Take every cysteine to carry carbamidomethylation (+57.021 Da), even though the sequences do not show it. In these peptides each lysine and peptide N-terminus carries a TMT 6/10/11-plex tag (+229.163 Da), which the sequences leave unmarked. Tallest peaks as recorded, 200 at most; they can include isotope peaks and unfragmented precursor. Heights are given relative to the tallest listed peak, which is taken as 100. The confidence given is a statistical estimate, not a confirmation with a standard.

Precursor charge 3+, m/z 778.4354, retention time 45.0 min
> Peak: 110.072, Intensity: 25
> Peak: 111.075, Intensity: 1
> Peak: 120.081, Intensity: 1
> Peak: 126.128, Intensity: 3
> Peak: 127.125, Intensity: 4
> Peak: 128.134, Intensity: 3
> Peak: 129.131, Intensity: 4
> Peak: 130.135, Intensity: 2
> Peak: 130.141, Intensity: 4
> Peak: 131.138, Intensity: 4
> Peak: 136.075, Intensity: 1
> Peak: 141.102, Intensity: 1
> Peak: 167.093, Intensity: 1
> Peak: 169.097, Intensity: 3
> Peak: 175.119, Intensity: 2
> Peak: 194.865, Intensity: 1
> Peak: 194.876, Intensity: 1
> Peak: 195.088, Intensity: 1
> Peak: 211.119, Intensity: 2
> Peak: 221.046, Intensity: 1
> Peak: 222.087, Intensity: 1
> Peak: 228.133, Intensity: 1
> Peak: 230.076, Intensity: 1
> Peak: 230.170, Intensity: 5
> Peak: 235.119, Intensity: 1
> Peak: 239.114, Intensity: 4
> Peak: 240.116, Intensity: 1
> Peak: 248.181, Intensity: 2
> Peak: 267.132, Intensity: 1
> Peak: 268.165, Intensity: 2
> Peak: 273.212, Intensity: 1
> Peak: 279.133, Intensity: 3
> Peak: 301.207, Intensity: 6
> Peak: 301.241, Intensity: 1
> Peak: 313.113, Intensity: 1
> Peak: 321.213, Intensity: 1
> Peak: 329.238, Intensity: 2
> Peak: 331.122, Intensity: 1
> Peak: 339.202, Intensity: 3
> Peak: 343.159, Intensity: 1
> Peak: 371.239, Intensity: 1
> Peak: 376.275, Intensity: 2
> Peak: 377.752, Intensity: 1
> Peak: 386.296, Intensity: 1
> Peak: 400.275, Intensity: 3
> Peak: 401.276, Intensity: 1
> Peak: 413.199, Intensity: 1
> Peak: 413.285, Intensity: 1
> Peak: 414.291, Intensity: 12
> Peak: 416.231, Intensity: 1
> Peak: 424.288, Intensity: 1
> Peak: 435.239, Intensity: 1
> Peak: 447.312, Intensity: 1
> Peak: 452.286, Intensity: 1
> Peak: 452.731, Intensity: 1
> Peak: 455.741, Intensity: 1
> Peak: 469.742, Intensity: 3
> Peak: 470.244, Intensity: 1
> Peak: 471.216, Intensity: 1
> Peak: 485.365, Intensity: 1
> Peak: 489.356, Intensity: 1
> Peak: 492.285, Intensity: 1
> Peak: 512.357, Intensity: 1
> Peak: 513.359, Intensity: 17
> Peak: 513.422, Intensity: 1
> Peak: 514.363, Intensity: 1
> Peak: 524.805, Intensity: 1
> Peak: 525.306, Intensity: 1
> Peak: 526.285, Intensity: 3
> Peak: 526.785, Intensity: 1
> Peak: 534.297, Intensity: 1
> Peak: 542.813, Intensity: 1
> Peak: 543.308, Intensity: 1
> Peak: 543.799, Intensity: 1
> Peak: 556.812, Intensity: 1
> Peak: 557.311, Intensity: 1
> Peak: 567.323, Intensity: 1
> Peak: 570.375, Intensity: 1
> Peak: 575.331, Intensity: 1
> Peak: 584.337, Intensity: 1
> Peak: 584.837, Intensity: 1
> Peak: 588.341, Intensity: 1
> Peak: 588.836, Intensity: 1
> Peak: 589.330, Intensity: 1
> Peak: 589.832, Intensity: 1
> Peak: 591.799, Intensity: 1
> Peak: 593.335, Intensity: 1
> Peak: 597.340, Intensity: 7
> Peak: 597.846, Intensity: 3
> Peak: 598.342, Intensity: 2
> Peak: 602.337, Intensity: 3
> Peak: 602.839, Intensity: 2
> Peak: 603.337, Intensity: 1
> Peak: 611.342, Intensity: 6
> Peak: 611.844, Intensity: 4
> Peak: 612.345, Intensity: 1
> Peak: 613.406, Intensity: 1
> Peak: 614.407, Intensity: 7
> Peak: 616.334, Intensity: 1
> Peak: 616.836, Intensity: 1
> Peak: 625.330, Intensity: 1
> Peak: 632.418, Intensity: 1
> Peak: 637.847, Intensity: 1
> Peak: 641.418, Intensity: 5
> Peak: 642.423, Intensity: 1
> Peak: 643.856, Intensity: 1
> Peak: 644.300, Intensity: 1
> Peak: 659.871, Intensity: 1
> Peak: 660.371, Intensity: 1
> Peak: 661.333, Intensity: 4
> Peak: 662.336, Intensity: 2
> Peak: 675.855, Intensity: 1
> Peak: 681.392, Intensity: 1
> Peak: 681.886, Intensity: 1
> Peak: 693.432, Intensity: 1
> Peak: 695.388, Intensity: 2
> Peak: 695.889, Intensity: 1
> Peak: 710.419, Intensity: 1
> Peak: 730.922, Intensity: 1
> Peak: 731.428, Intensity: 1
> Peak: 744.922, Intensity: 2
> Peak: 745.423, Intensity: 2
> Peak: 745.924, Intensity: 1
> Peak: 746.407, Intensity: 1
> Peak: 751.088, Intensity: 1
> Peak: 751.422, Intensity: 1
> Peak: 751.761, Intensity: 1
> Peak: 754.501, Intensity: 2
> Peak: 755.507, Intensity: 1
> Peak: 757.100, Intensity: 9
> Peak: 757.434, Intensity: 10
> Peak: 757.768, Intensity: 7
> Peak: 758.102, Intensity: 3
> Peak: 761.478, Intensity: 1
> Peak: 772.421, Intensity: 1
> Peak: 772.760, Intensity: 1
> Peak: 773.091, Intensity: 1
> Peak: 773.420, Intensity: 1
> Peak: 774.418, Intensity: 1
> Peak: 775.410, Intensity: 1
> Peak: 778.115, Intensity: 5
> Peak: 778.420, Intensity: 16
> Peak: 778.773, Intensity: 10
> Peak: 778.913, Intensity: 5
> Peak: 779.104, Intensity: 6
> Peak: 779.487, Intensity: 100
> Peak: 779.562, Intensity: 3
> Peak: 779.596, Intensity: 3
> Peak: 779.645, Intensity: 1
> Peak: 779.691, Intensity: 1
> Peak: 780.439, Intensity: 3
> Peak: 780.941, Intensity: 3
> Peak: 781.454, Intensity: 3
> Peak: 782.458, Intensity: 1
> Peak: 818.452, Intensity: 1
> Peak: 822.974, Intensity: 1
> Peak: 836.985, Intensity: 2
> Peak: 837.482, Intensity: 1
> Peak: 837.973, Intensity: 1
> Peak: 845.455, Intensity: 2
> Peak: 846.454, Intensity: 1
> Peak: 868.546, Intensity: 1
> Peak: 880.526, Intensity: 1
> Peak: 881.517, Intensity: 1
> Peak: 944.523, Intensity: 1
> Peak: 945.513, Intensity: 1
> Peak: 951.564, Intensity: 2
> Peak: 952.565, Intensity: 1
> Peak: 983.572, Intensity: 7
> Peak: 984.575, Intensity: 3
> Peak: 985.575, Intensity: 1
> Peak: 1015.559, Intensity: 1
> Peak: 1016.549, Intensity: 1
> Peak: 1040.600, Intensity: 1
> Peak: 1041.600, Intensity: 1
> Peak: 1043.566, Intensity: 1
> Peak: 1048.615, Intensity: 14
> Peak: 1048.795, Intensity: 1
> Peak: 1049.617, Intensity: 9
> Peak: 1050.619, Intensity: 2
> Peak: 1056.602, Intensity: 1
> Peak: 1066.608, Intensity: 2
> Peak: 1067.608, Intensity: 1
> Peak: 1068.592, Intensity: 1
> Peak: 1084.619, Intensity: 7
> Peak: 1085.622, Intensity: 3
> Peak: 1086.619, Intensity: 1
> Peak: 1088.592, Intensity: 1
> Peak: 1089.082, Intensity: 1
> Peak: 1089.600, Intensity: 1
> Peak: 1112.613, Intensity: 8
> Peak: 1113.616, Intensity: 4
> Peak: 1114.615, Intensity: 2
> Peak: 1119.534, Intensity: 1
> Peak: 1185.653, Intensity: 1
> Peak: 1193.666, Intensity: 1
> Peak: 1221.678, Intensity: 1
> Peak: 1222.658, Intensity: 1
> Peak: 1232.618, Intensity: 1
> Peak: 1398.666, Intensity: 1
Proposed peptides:
1) VAIQLNDTHPAVAIPELM(+15.99)R (firm, 99%)
Error: +2.9 ppm
Explained intensity: 51%
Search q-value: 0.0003
Taxon: Oceanidesulfovibrio marinus
Observed mass: 2332.284 Da
Interpreted peaks: H immonium = 110.072, b3+ = 513.359, y10-CH4SO+ = 1048.615, p-CH4SO+++ iso1 = 757.434, p-CH4SO+++ = 757.100, y10-CH4SO+ iso1 = 1049.617, y10+ = 1112.613, b7+ = 983.572, b8+ = 1084.619, p-CH4SO+++ iso2 = 757.768, b9++ = 611.342, b4+ = 641.418, tag ion = 230.170, y5+ = 661.333, tag reporter = 129.131, y10+ iso1 = 1113.616, tag reporter = 130.141, b9++ iso1 = 611.844, internal TH = 239.114, tag reporter = 127.125, tag reporter = 131.138, tag reporter = 126.128, b8+ iso1 = 1085.622, internal PAVA = 339.202, b7+ iso1 = 984.575, tag reporter = 128.134, b9-H2O++ = 602.337, b13++ = 780.439, b2+ = 400.275, internal PA = 169.097, y7-CH4SO+ = 781.454, p-CH4SO+++ iso3 = 758.102, b13++ iso1 = 780.941, b8-H2O+ = 1066.608, y1+ = 175.119, tag reporter = 130.135, b11++ = 695.388, b12++ = 744.922, b5+ = 754.501, y7+ = 845.455, b1+ = 329.238, y10-CH4SO+ iso2 = 1050.619, b12++ iso1 = 745.423, b9-H2O++ iso1 = 602.839, internal PAV = 268.165, y9-CH4SO+ = 951.564, y5+ iso1 = 662.336, b14++ = 836.985, internal TH-CO = 211.119, y10+ iso2 = 1114.615, b11++ iso1 = 695.889, internal HP = 235.119, b6+ = 868.546, b9+ = 1221.678, y8-CH4SO+ = 880.526, y11-H2O++ = 616.334, a3+ = 485.365, y3+ = 435.239, H immonium iso1 = 111.075, b9++ iso2 = 612.345, b8+ iso2 = 1086.619, internal PAVAI = 452.286, b14++ iso1 = 837.482, b8-H2O+ iso1 = 1067.608, y9+ = 1015.559, b4+ iso1 = 642.423, y3-CH4SO+ = 371.239, y6+ = 774.418, y7-CH4SO+ iso1 = 782.458, y8+ = 944.523, internal PA-CO = 141.102, a1+ = 301.241, y6-CH4SO+ = 710.419, b3+ iso1 = 514.363, b10++ = 659.871, y7+ iso1 = 846.454, b5+ iso1 = 755.507, b12++ iso2 = 745.924, y10++ iso1 = 557.311, y11-H2O++ iso1 = 616.836, y10++ = 556.812, b10++ iso1 = 660.371, y9-CH4SO+ iso1 = 952.565, b9-H2O++ iso2 = 603.337, b7+ iso2 = 985.575, internal LN = 228.133, internal TH iso1 = 240.116, y5-NH3+ = 644.300, internal LND = 343.159, internal ND = 230.076, internal NDT = 331.122, b2+ iso1 = 401.276, internal QLND = 471.216, internal NDT-H2O = 313.113

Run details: Origin (species): Oceanidesulfovibrio marinus. Conditions of this sample: run type: fraction series; strain: CS1; material: cells. Proteolytic enzyme: trypsin. These are HCD spectra acquired on Q Exactive Plus.